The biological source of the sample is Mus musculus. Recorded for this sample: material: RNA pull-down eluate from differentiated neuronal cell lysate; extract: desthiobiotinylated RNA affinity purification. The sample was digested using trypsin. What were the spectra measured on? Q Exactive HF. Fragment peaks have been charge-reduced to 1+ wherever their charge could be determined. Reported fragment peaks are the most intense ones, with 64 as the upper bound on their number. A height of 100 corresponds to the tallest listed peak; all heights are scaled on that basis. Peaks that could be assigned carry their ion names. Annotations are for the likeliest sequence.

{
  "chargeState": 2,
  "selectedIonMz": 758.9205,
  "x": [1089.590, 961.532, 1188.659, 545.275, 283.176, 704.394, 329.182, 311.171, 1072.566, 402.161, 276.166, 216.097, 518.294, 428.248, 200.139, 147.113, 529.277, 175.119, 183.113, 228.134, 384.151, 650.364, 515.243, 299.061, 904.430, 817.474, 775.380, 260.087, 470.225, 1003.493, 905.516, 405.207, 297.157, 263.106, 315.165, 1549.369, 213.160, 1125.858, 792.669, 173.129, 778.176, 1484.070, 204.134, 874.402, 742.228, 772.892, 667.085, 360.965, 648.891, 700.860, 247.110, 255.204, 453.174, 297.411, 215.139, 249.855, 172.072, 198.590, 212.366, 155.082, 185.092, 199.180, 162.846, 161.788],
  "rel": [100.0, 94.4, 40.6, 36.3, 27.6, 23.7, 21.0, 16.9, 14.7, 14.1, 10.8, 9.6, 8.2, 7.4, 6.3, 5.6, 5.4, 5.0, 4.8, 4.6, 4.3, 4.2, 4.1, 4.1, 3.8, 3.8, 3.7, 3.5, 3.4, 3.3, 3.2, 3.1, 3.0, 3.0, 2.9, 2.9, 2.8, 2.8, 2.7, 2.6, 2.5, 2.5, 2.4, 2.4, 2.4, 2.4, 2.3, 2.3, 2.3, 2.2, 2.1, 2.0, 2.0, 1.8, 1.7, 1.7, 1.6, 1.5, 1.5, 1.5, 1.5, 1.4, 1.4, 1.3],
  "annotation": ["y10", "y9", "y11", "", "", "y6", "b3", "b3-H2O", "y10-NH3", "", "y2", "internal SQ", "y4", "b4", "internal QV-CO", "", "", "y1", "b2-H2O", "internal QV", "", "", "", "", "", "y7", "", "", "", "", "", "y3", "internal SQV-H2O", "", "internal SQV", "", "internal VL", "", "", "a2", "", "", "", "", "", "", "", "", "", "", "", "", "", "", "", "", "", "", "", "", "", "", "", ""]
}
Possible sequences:
* LSQVQGSLSVLETR [99%]
Modified residues: none; Elemental formula: C64H113N19O23; Monoisotopic mass: 1515.8257 Da; Bonds covered: 9 of 13; Order not fixed by the main ion series: L1-Q3, G6-S7, S9-V10